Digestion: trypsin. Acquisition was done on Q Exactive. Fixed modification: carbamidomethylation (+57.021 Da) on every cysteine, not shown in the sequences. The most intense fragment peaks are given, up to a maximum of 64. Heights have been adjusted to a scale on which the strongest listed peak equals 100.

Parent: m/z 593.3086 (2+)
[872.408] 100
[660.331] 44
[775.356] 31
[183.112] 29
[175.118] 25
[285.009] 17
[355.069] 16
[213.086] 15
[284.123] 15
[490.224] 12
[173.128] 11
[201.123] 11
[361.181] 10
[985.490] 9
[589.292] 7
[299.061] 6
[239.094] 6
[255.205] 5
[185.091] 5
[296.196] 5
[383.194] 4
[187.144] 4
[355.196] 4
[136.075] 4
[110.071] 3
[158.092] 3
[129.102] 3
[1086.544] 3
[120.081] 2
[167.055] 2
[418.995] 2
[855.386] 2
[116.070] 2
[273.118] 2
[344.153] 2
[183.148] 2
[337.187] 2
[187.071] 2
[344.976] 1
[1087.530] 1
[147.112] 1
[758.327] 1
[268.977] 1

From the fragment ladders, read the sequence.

Converting the precursor at m/z 593.3086 (2+) to neutral mass gives 1184.603 Da.

Beginning at water plus a proton (19.018), read the y ions from the C-terminus:
y1 175.118: +156.100 = R
y(n) 361.181: +186.063 = a mass that would fit W, or A + D, or E + G
y(n) 490.224: +129.043 = E
y(n) 589.292: +99.068 = V
y(n) 660.331: +71.039 = A
y(n) 775.356: +115.025 = D
y(n) 872.408: +97.052 = P
y(n) 985.490: +113.082 = L/I
y(n) 1086.544: +101.054 = T
Mass difference, last y ion to MH+: 99.07 = V

Reading, N- to C-terminus: VTLPDAVE(186.063 Da)R (unresolved stretches are given as masses). Mass does not tell L from I, so L stands for either.

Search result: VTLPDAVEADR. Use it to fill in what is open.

The gap of 186.063 is AD, calculated 186.064.
Total: 1184.604 Da calculated, 1184.603 Da from the precursor.

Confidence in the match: 0.99
What each peak is:
- 158.09: y1-NH3
- 173.13: a2
- 175.12: y1
- 183.11: b2-H2O
- 185.09: int. PD-CO
- 187.07: int. DA
- 201.12: b2
- 213.09: int. PD
- 273.12: y2-NH3
- 284.12: int. PDA
- 296.20: b3-H2O
- 344.15: y3-NH3
- 361.18: y3
- 383.19: int. PDAV
- 490.22: y4
- 589.29: y5
- 660.33: y6
- 758.33: y7-NH3
- 775.36: y7
- 855.39: y8-NH3
- 872.41: y8
- 985.49: y9
- 1086.54: y10